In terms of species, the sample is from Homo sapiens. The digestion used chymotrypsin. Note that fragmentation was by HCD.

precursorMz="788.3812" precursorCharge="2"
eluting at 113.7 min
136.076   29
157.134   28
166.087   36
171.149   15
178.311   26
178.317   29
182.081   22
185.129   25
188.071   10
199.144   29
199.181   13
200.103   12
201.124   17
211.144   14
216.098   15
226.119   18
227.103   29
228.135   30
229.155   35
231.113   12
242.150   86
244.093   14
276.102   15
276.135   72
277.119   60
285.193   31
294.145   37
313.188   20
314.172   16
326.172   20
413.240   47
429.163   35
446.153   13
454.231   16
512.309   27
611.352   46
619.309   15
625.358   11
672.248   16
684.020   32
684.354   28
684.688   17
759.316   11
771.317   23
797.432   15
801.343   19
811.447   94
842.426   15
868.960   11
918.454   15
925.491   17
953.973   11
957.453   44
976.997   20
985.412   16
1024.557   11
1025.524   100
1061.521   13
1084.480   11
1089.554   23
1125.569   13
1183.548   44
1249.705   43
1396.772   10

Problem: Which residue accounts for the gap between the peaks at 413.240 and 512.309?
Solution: It works out to 99.069, which fits valine (V) (residue mass 99.068).

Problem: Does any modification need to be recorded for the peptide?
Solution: The answer is no.

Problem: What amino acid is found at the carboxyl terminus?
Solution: Phenylalanine (F).

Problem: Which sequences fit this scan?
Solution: VVVDVSQDDPEVQF
Reliability: 99%

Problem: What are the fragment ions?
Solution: [(166.087, "y1"), (171.149, "a2"), (199.144, "b2"), (276.135, "y2-H2O"), (277.119, "y2-NH3"), (294.145, "y2"), (314.172, "VVD internal"), (326.172, "PEV internal"), (413.240, "b4"), (446.153, "SQDD internal"), (454.231, "PEVQ internal"), (512.309, "b5"), (619.309, "y5"), (842.426, "b8"), (957.453, "b9"), (1183.548, "b11")]

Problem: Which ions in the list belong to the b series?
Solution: b2, b4, b5, b8, b9 and b11.

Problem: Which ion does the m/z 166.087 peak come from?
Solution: The peak at m/z 166.087 belongs to y1, i.e. the last residue (F), charge 1+.